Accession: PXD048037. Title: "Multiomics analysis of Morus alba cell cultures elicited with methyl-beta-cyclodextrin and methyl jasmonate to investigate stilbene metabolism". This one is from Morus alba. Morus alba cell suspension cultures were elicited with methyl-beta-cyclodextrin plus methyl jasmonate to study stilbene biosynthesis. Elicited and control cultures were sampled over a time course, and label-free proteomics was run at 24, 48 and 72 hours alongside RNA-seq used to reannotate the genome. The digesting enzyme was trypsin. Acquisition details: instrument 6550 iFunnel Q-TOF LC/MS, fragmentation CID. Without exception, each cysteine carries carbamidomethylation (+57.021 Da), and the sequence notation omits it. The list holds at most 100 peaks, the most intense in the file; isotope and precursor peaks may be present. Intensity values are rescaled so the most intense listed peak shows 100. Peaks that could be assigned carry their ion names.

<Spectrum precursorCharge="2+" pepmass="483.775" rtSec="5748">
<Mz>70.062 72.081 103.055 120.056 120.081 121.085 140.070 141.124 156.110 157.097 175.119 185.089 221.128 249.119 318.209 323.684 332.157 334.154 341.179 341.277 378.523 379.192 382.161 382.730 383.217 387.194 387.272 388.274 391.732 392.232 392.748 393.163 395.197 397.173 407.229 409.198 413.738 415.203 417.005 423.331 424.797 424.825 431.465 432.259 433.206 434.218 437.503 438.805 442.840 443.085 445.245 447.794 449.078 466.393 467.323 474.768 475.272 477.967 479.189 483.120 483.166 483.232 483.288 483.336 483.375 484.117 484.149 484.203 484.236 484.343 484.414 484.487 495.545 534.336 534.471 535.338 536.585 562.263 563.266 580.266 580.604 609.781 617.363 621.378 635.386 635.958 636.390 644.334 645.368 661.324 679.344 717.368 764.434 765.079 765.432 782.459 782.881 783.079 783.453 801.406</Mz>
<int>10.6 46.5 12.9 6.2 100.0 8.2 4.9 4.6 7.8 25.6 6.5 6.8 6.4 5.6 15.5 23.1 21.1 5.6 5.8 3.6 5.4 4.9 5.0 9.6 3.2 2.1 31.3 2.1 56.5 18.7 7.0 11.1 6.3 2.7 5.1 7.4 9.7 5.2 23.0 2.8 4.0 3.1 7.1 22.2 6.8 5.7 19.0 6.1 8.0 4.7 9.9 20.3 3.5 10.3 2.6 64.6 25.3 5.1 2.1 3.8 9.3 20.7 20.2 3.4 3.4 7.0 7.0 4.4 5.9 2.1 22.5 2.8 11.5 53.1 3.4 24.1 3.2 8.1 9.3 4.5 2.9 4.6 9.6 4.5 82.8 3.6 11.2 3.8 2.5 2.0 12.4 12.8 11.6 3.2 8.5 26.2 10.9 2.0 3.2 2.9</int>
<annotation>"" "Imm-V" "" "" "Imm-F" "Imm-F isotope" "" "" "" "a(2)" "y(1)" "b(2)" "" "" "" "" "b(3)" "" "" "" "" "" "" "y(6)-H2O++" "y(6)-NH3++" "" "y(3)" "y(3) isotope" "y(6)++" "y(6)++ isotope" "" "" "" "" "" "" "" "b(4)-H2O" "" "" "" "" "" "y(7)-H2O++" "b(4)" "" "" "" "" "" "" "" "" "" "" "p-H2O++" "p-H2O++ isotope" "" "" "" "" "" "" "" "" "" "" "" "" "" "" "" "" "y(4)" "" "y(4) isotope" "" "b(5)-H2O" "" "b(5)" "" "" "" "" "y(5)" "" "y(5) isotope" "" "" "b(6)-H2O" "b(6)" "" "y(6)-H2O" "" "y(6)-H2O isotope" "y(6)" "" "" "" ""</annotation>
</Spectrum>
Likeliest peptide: [+27.9949]-GVFTFVLR (0.90)
Molecular formula: C47H71N11O11
Share of listed intensity explained: 57%
Bonds covered: 6 of 7
Observed mass: 965.535 Da